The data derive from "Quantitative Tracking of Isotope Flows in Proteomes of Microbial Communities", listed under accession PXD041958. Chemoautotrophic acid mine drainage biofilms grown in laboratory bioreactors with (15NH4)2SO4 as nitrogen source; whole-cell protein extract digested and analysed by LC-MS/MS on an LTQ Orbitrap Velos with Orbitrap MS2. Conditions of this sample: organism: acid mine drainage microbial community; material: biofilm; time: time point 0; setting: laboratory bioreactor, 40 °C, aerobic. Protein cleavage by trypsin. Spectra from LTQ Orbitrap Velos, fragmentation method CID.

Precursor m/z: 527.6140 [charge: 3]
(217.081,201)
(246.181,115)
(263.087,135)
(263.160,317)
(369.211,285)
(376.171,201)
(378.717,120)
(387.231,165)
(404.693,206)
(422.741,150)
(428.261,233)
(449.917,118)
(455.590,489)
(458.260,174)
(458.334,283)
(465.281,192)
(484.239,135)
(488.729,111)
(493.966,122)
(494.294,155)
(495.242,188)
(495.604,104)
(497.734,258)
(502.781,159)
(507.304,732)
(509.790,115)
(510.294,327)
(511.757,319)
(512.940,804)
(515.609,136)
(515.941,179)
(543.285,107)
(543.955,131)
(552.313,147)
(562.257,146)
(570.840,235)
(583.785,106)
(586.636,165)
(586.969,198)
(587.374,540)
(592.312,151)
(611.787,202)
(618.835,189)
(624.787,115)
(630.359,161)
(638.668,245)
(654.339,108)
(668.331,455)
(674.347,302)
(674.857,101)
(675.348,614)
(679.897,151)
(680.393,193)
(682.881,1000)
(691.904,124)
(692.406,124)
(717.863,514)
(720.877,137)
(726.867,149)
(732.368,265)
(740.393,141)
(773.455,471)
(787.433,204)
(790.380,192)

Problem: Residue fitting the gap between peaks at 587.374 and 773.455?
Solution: The observed gap, 186.081, agrees with the residue mass of tryptophan (W), 186.079.

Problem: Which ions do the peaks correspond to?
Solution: 246.18 y2 +VK, 458.33 y4 +VI, 587.37 y5 +E, 773.46 y6 +W, 387.23 y6^2, 618.84 y10^2, 682.88 y11^2 +K, 455.59 y11^3, 740.39 y12^2 +D, 217.08 b2 +TD, 404.69 b7^2, 497.73 b8^2 +W, 562.26 b9^2 +E, 611.79 b10^2 +V, 668.33 b11^2 +I, 717.86 b12^2 +V, 378.72 y6-NH3^2, 790.38 b7-H2O, 488.73 b8-H2O^2

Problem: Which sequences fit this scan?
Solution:
1. TDKKDGYWEVIVK (99%)